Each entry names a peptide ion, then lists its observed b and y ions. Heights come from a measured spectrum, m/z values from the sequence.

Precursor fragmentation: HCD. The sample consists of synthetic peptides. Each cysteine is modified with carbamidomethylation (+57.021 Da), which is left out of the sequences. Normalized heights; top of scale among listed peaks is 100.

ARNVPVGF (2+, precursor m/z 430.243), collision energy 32
166.086 (100)(y1)  221.132 (3)(b4^2+)  223.108 (66)(y2)
228.146 (4)(b2)  269.658 (20)(b5^2+)  322.176 (2)(y3)
342.188 (21)(b3)  419.229 (6)(y4)  441.257 (85)(b4)
538.310 (10)(b5)  637.378 (64)(b6)  694.399 (38)(b7)

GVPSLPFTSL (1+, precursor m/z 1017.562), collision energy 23
320.182 (1)(y3)  454.266 (14)(b5)  551.319 (2)(b6)
564.303 (100)(y5)  677.387 (6)(y6)  698.387 (6)(b7)
799.435 (12)(b8)  861.472 (82)(y8)  886.467 (10)(b9)

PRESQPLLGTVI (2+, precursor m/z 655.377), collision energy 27
132.102 (9)(y1)  231.170 (49)(y2)  332.218 (5)(y3)
348.177 (21)(b6^2+)  389.239 (12)(y4)  404.719 (49)(b7^2+)
461.261 (67)(b8^2+)  470.236 (5)(b4)  489.772 (44)(b9^2+)
502.324 (12)(y5)  540.296 (100)(b10^2+)  589.830 (35)(b11^2+)
598.294 (81)(b5)  695.347 (5)(b6)  712.460 (26)(y7)
808.431 (72)(b7)  921.515 (91)(b8)  978.537 (35)(b9)
1079.584 (65)(b10)  1178.653 (19)(b11)